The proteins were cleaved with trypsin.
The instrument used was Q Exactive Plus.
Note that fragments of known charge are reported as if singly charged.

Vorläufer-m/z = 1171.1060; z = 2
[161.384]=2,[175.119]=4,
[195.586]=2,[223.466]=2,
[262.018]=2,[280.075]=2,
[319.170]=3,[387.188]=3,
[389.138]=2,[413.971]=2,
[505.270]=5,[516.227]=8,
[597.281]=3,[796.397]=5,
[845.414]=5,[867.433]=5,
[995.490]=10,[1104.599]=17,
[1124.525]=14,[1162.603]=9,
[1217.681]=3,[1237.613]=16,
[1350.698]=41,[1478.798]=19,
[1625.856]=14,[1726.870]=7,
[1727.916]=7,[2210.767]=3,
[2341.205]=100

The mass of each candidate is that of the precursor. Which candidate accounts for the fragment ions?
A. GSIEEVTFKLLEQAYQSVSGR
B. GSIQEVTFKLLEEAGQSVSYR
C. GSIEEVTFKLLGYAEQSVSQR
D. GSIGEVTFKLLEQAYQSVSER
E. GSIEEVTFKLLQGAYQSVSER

A. Matched fragment ions of the b and y series: 15 for A, 4 for B, 10 for C, 1 for D and 10 for E.

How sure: 99%
Interpreted peaks: 175.12: y_1, 319.17: y_3, 505.27: y_5, 796.40: y_7, 867.43: y_8, 995.49: y_9, 1124.53: y_10, 1237.61: y_11, 1350.70: y_12, 1478.80: y_13, 1625.86: y_14, 387.19: b_4, 516.23: b_5, 1104.60: b_10, 1217.68: b_11, 597.28: b_6-H2O, 845.41: b_8-H2O, 1162.60: precursor-NH3^2, 2341.21: precursor